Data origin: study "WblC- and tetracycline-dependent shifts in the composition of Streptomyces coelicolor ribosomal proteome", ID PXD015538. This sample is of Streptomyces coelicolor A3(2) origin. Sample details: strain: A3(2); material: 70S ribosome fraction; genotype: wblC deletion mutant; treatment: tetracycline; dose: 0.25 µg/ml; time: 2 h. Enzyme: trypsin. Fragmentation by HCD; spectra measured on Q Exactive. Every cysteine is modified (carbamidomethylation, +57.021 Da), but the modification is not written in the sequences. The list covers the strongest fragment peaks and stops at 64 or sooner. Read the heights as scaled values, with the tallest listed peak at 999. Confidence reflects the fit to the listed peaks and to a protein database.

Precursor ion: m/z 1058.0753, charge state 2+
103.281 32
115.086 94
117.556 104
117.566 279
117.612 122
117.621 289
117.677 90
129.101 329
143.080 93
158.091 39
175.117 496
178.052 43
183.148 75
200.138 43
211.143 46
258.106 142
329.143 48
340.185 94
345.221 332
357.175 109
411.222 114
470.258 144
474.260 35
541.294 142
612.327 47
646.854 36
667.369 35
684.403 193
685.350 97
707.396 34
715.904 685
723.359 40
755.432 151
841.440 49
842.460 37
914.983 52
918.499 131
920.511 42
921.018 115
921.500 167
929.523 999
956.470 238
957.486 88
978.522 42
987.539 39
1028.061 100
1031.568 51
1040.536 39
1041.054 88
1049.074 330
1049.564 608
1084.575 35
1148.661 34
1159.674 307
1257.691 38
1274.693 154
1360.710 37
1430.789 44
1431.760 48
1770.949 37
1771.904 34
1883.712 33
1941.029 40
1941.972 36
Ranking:
  AADAKIDRDKLYAPLEAVR (confidence 0.99)
Precursor error: -5.8 ppm
Share of listed intensity explained: 73%
Backbone bonds with an ion: 14 of 18
Protein's organism: Streptomyces coelicolor
Neutral mass: 2114.136 Da
Order not fixed by the main ion series: K5-D7, P14-L15
Annotation:
- 115.09: a_2
- 143.08: b_2
- 158.09: y_1-NH3
- 175.12: y_1
- 183.15: internal PL-CO
- 200.14: internal AK
- 211.14: internal PL
- 258.11: b_3
- 329.14: b_4
- 340.19: internal PLE
- 345.22: y_3
- 411.22: internal APLE
- 474.26: y_4
- 667.37: y_6-NH3
- 684.40: y_6
- 685.35: b_7
- 707.40: y_12-NH3^2+
- 715.90: y_12^2+
- 755.43: y_7
- 841.44: b_8
- 918.50: y_8
- 920.51: y_16-H2O^2+
- 921.02: y_16-NH3^2+
- 921.50: b_17^2+
- 929.52: y_16^2+
- 956.47: b_9
- 978.52: y_17-NH3^2+
- 1031.57: y_9
- 1049.07: prec-H2O^2+
- 1049.56: prec-NH3^2+
- 1084.58: b_10
- 1159.67: y_10
- 1257.69: y_11-NH3
- 1274.69: y_11
- 1360.71: b_12
- 1430.79: y_12
- 1431.76: b_13
- 1770.95: b_16
- 1941.03: b_18